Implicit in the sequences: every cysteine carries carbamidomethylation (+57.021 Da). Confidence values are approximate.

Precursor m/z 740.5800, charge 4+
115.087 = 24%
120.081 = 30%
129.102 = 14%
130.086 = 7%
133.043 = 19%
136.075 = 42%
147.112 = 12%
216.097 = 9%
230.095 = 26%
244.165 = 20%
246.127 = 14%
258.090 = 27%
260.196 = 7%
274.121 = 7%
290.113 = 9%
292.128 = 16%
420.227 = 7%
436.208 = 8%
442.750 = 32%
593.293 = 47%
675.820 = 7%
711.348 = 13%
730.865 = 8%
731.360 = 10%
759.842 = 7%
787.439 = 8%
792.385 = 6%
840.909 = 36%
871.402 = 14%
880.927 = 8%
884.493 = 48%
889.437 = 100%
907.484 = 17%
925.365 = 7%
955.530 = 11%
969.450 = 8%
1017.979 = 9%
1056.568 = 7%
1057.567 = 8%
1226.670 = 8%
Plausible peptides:
1) GSYQCIDTPCPPNYQRDPVSGFCLK | probable, 90%
Modifications: only the fixed ones
Theoretical neutral mass: 2958.3099 Da
Error: -6.4 ppm
Order taken from the database: G1-T8, N13-V19, S20-F22
Interpreted peaks:
120.081,imm. F
129.102,y1-18
130.086,y1-17
133.043,imm. C(cam)
136.075,imm. Y
147.112,y1
230.095,int PC-28
246.127,int CI-28
258.090,int PC
260.196,y2
274.121,int CI
290.113,b3-18
292.128,int YQ
420.227,y3
593.293,y15^3
711.348,y6
792.385,y13^2
840.909,y14^2
880.927,y15-17^2
889.437,y15^2
925.365,b8
969.450,y16^2
1017.979,y17^2

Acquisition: The sample derives from Homo sapiens. Conditions of this sample: material: urine; clinical group: healthy; extract: protein fraction (ultrafiltration retentate, digested); fraction: fraction 6; method: LC-MS/MS, Q Exactive. Fragmentation was done with HCD.